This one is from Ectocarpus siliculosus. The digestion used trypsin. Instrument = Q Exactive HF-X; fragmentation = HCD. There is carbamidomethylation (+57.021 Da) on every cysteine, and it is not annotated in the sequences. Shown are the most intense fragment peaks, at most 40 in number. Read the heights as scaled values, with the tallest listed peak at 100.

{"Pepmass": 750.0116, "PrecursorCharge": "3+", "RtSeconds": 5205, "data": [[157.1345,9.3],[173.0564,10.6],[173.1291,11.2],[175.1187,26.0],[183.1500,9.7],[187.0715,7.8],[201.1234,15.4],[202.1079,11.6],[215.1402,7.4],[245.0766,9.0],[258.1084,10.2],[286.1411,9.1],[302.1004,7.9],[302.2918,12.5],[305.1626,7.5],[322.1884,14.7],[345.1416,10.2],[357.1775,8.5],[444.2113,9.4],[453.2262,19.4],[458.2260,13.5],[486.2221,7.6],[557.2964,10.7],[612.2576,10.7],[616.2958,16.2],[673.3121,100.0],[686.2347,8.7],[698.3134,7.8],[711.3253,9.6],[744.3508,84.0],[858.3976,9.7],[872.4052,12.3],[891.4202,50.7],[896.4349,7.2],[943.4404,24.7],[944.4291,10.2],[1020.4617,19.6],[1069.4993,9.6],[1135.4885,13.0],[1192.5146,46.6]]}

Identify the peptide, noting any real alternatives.
1) ISQEVEGEALGDEFAGYMFR (near certain, 99%)

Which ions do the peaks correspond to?
173.06 -> GD internal, 173.13 -> a2, 175.12 -> y1, 187.07 -> EG internal, 201.12 -> b2, 245.08 -> DE internal, 258.11 -> QE internal, 286.14 -> VEG internal, 302.10 -> GDE internal, 305.16 -> y2-17, 322.19 -> y2, 345.14 -> SQE internal, 357.18 -> QEV internal, 444.21 -> SQEV internal, 453.23 -> y3, 458.23 -> b4, 486.22 -> QEVE internal, 557.30 -> b5, 616.30 -> y4, 673.31 -> y5, 744.35 -> y6, 872.41 -> b8, 891.42 -> y7, 943.44 -> b9, 1020.46 -> y8, 1135.49 -> y9, 1192.51 -> y10

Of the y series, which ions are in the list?
y1, y2, y3, y4, y5, y6, y7, y8, y9 and y10.

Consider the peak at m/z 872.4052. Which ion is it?
m/z 872.4052 corresponds to b8, i.e. the first 8 residues (ISQEVEGE), charge 1+.

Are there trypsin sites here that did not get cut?
Zero missed sites.